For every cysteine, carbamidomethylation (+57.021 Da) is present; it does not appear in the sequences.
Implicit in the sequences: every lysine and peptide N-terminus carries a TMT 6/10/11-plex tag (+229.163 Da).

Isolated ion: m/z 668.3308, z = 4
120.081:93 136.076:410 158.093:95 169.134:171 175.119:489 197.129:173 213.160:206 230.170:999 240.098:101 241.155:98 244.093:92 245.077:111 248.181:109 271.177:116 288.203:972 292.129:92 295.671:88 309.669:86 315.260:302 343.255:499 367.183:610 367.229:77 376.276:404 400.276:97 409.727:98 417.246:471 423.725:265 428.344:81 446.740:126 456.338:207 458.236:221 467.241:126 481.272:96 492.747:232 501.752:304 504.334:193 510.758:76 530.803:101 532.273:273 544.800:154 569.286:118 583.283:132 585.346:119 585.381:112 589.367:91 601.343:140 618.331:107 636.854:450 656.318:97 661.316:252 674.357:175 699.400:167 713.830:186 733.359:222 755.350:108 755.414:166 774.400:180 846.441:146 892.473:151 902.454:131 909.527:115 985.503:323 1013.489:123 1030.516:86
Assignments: 175.119 (y1), 288.203 (y2), 417.246 (y3), 532.273 (y4), 661.316 (y5), 774.400 (y6), 902.454 (y7), 1030.516 (y8), 367.229 (b1), 481.272 (b2), 618.331 (b3), 309.669 (b3 2+), 733.359 (b4), 367.183 (b4 2+), 846.441 (b5), 423.725 (b5 2+), 467.241 (b6 2+), 510.758 (b7 2+), 656.318 (b9 2+), 713.830 (b10 2+), 158.093 (y1-NH3), 271.177 (y2-NH3), 1013.489 (y8-NH3), 458.236 (b6-H2O 2+), 501.752 (b7-H2O 2+), 583.283 (b8-H2O 2+), 755.350 (b11-H2O 2+), 244.093 (int(QD)), 245.077 (int(EN(deam))), 292.129 (int(YQ)), 136.076 (imm. Y), 230.170 (cleaved tag)
Candidates, best first:
#1 HNHDLSSYQDTIQQLEN(deam)ELR (confidence 99%)
PTMs: deamidation on N17
Intensity explained: 58%
Bonds covered: 17 of 19
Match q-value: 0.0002
Taxon: Mus musculus
Measured neutral mass: 2669.294 Da
Residues the ladder does not order: Y8-Q9, T11-I12

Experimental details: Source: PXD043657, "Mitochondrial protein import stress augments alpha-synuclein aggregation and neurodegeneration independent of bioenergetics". Organism: Mus musculus. Experimental condition: material: spinal cord, Triton X-100 insoluble fraction; extract: 0.5% Triton X-100 insoluble fraction. Proteins were subjected to digestion with trypsin. Instrument used: Orbitrap Fusion Lumos.